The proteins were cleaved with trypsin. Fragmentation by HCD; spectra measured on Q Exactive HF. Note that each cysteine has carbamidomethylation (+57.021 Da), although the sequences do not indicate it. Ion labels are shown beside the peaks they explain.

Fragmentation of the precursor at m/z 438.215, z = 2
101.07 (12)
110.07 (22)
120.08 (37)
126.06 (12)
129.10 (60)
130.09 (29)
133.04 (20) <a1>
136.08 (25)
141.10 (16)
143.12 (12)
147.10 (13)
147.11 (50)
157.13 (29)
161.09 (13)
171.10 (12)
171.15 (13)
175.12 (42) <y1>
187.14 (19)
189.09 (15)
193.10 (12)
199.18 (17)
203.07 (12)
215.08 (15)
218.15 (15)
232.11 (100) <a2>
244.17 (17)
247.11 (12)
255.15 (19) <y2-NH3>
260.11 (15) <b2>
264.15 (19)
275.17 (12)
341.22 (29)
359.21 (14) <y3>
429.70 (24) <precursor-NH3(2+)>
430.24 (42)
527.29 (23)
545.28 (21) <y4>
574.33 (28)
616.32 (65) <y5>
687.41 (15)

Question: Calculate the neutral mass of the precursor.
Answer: By the relation M = (m/z − 1.00728) × 2, M is 874.415 Da.

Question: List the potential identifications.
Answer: CVAWSPR (highly likely, 95%)

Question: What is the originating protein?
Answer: Uncharacterized protein (CHLRE_10g423600v5, A0A2K3D9D5), residues 1686 to 1692.